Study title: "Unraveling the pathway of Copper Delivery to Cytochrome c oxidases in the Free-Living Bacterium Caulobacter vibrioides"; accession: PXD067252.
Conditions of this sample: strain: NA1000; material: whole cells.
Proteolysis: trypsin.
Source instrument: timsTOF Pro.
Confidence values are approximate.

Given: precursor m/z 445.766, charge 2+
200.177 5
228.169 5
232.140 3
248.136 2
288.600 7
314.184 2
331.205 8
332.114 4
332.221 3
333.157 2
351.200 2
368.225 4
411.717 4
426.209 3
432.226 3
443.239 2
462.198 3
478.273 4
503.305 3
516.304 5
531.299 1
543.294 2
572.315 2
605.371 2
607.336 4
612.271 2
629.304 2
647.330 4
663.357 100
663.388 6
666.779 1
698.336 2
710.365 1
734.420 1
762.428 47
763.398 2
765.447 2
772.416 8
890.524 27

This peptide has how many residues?
It contains 8 residues.

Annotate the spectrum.
y2 +GR = 232.140, y3 +V = 331.205, y4 +F = 478.273, y6 +GQ = 663.357, y7 +V = 762.428, b2 +KV = 228.169, y3-NH3 = 314.184, b5-NH3 = 543.294, a2 = 200.177, p = 890.524, GQF internal = 333.157

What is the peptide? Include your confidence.
KVGQFVGR
Probability correct: 99%

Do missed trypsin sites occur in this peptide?
1, C-terminal to K1.

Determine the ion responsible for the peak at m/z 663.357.
m/z 663.357, ion y6, the last 6 residues (GQFVGR), charge 1+.

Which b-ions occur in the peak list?
b2.

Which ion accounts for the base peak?
mz=663.357; ion=y6; description=the last 6 residues (GQFVGR), charge 1+